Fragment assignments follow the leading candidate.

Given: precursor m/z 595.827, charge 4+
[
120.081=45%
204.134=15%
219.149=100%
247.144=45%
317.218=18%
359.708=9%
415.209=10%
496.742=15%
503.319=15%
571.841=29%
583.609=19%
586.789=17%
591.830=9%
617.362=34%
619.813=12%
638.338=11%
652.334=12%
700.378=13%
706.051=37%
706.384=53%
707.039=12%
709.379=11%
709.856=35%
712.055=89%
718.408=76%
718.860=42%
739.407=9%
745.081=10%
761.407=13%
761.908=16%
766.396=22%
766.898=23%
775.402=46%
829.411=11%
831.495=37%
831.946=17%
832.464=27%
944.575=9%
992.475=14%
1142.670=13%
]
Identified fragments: [(204.134, "y2"), (317.218, "y3"), (503.319, "y5"), (617.362, "y6"), (718.408, "y7"), (359.708, "y7++"), (831.495, "y8"), (944.575, "y9"), (1142.670, "y11"), (571.841, "y11++"), (712.055, "y19+++"), (745.081, "y20+++"), (247.144, "b2"), (619.813, "b10++"), (718.860, "b12++"), (775.402, "b13++"), (831.946, "b14++"), (709.856, "b12-H2O++"), (766.396, "b13-H2O++"), (219.149, "a2"), (120.081, "F immonium"), (766.898, "b13-H2O++ iso1")]
Possible peptides:
  FVAIC(cam)HPLHYPTILTNSVIGK 99%
Modified residues: carbamidomethylation on C5
Molecular formula: C111H174N28O28S
Bonds covered: 10 of 20

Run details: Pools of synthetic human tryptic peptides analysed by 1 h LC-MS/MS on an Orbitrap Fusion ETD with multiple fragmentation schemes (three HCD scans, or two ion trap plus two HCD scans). The fragments were produced by HCD. These are synthetic peptides, not a digest.